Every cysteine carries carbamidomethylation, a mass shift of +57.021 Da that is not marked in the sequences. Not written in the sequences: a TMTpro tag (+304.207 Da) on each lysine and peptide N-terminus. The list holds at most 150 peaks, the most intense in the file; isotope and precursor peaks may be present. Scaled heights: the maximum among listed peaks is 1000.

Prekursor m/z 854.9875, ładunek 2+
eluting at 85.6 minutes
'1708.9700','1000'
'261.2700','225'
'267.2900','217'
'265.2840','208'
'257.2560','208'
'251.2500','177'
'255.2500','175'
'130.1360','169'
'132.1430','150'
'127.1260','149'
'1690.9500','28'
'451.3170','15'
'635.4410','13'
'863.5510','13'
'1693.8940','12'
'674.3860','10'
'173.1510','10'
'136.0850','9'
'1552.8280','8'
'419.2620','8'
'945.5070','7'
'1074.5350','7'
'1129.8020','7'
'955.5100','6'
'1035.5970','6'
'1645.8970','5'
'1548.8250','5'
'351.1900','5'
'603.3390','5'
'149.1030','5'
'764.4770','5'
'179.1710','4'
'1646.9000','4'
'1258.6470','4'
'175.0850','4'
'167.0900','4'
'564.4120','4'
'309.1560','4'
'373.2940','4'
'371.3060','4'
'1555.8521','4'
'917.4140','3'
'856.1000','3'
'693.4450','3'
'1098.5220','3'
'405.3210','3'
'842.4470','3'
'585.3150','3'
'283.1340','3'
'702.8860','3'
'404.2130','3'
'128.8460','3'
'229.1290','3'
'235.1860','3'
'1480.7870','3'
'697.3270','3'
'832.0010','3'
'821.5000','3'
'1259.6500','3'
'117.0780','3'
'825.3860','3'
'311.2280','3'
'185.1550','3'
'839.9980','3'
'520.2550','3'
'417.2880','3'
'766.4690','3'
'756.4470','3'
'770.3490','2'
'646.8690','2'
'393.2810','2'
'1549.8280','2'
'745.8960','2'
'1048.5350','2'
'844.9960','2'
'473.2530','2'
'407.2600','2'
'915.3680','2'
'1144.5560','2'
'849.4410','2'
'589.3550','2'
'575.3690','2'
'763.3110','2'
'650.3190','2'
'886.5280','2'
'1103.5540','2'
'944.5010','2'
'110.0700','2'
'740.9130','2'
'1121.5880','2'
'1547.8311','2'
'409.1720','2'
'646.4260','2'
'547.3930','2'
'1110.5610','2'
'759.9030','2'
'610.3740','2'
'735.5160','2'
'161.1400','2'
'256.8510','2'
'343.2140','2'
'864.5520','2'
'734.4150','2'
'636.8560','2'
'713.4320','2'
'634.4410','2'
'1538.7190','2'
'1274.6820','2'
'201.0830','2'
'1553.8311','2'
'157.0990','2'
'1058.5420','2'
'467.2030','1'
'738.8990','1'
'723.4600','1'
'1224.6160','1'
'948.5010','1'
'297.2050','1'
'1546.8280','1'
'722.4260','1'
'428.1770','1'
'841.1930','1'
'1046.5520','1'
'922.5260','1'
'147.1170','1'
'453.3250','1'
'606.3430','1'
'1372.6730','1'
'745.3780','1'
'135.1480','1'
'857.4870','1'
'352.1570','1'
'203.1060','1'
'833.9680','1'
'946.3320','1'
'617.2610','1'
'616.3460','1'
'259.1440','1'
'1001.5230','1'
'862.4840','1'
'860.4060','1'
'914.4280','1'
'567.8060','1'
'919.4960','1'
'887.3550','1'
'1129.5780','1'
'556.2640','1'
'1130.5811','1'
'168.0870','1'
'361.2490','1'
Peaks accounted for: 451.3170: y1, 564.4120: y2, 635.4410: y3, 764.4770: y4, 863.5510: y5, 1035.5970: y7, 419.2620: b2, 603.3390: b4, 674.3860: b5, 945.5070: b8, 1074.5350: b9, 1258.6470: b11, 636.8560: y10-H2O++, 1708.9700: precursor, 127.1260: reporter ion, 130.1360: reporter ion, 132.1430: reporter ion, 135.1480: reporter ion, 864.5520: y5 isotope, 1259.6500: b11 isotope
Best candidate: GGPSAGDVEAIK (confidence 90%)
PTMs: only the fixed ones; Molecular formula: C62[13C]14H127N15[15N]4O24; Mass error: -2.8 ppm; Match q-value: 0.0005

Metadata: The sample derives from Cricetulus griseus. Experimental condition: run type: fraction series; strain: CHO-K1 GS; material: cells; extract: tryptic peptides, high pH reversed-phase fraction; fraction: fraction 2. Enzymatic digestion was performed using trypsin. Source instrument: timsTOF Pro.